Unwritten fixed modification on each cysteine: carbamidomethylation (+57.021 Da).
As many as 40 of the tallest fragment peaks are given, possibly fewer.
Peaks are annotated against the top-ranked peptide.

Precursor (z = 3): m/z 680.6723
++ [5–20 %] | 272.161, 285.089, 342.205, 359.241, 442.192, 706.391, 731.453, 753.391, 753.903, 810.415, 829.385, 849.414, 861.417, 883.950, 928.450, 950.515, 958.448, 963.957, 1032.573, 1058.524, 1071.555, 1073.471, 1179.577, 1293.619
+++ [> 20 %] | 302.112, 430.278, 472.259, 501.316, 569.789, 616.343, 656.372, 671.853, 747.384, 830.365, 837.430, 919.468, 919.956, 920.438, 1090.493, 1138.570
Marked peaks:
359.241	y3 +LAR
430.278	y4 +A
501.316	y5 +A
616.343	y6 +D
747.384	y7 +M
861.417	y8 +N
1090.493	y11 +GGD
928.450	y18++
963.957	y19++ +A
706.391	b7
837.430	b8 +M
950.515	b9 +L
1179.577	b12 +GGD
1293.619	b13 +N
958.448	y9-H2O
1073.471	y11-NH3
Ranked matches:
  LAVGDHLMLGGDNMDAALAR [firm]
Chemical formula: C85H142N26O28S2; Precursor error: +1.1 ppm; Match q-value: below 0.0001; Organism: Myxococcus xanthus

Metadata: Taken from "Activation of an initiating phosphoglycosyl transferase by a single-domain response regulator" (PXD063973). In terms of species, the sample is from Myxococcus xanthus DK 1622. Sample details: strain: DK1622 background; material: cells. The protein sample was treated with trypsin for digestion. The instrument in this experiment was Orbitrap Exploris 480; ions were fragmented by HCD.